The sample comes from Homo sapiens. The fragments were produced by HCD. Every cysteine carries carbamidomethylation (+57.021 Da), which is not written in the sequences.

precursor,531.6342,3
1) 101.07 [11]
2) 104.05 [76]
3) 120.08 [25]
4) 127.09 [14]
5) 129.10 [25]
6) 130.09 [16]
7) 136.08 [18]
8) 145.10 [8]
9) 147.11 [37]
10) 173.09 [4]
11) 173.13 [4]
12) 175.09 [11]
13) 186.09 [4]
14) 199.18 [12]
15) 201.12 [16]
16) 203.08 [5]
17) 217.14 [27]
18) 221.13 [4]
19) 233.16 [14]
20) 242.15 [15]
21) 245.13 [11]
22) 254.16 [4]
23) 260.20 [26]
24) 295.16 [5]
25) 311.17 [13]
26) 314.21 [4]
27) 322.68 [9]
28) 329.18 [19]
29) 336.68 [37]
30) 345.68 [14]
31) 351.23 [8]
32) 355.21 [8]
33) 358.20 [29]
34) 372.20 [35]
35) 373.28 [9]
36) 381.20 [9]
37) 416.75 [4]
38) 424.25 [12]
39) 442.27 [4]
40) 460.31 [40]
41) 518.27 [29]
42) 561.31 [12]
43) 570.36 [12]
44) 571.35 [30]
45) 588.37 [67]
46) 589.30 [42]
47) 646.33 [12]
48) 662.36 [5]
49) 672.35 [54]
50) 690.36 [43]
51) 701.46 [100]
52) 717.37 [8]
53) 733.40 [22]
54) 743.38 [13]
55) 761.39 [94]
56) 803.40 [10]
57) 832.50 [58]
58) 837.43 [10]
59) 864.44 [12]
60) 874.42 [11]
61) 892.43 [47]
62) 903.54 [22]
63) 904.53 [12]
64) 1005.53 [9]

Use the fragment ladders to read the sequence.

A neutral mass of 1591.881 Da follows from the precursor at m/z 531.6342 with charge 3+.

y series read C-terminus first; origin at water plus a proton (19.018):
y1 147.11: +128.09 = K
y2 260.20: +113.09 = L/I
y3 373.28: +113.08 = L/I
y4 460.31: +87.03 = S
y5 588.37: +128.06 = Q
y6 701.46: +113.09 = L/I
y7 832.50: +131.04 = M
y8 903.54: +71.04 = A
Beyond the last y ion, up to the whole peptide (MH+): 689.35 = a stretch that the mass alone does not identify

b series, N-terminal residue first, counted from a proton (1.007):
b2 254.16: +253.15 = maybe P + R; order not shown
b3 355.21: +101.05 = T
b4 518.27: +163.06 = Y
b6 690.36: +172.09 = maybe A + T; order not shown
b7 761.39: +71.03 = A
b8 892.43: +131.04 = M

Sequence with mass gaps: {253.15}TY{172.09}AMLQSLLK. Mass does not tell L from I, so L stands for either.

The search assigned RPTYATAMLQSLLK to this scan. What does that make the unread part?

- RP: calculated 253.154, observed 253.15
- AT: calculated 172.085, observed 172.09
Peptide mass: 1591.876 Da (calculated).

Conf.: 0.99
Fragment ions: {"147.11": "y1", "260.20": "y2", "373.28": "y3", "460.31": "y4", "588.37": "y5", "701.46": "y6", "351.23": "y6²⁺", "832.50": "y7", "416.75": "y7²⁺", "903.54": "y8", "254.16": "b2", "355.21": "b3", "518.27": "b4", "295.16": "b5²⁺", "690.36": "b6", "345.68": "b6²⁺", "761.39": "b7", "381.20": "b7²⁺", "892.43": "b8", "129.10": "y1-H2O", "130.09": "y1-NH3", "570.36": "y5-H2O", "571.35": "y5-NH3", "672.35": "b6-H2O", "336.68": "b6-H2O²⁺", "743.38": "b7-H2O", "372.20": "b7-H2O²⁺", "874.42": "b8-H2O", "733.40": "a7", "864.44": "a8", "145.10": "AT-CO internal", "173.09": "AT internal", "173.13": "SL-CO internal", "175.09": "AM-CO internal", "201.12": "SL internal", "203.08": "AM internal", "217.14": "ML-CO internal", "242.15": "LQ internal", "245.13": "ML internal", "311.17": "LQS-H2O internal", "314.21": "SLL internal", "329.18": "LQS internal", "442.27": "LQSL internal", "101.07": "Q immonium", "104.05": "M immonium", "136.08": "Y immonium"}